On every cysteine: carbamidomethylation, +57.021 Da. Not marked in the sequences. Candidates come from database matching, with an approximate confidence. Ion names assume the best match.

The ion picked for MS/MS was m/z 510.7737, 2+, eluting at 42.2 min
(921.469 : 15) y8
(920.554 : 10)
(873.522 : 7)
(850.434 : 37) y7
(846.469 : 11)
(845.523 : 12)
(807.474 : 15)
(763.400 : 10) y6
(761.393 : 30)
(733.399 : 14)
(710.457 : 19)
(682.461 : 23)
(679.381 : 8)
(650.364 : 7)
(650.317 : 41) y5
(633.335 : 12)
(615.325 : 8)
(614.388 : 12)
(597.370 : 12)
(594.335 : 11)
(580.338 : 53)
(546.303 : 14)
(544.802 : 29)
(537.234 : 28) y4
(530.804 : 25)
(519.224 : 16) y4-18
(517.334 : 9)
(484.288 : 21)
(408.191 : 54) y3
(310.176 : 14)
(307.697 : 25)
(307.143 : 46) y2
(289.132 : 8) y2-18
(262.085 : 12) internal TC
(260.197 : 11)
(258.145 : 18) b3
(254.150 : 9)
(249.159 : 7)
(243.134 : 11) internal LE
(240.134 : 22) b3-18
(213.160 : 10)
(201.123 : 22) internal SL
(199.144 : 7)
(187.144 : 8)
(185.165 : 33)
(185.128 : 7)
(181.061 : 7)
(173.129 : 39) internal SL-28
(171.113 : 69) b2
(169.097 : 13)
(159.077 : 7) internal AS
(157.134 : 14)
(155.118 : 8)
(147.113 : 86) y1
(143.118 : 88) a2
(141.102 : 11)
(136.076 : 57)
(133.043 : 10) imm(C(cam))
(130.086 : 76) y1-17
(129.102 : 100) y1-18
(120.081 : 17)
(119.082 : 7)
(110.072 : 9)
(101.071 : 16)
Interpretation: VASLLETCK
Match probability: 99%
Theoretical neutral mass: 1019.5321 Da
Intensity explained: 56%
Protein's organism: Mus musculus
Measured neutral mass: 1019.533 Da
Order not shown by the fragments: none
Probable co-eluting peptide: VIDRILYK/2 at m/z 510.32, with 213.16 b2; 310.18 y2; 484.29 b4; 597.37 b5; 710.46 b6; 807.47 y6; 873.52 b7; 920.55 y7

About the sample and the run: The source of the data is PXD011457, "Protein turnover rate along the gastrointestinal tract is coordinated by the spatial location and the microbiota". The sample analysed here came from Mus musculus. The sample: fraction: SAX fraction pH 11. Protease used: trypsin. MS2 fragmentation method: HCD.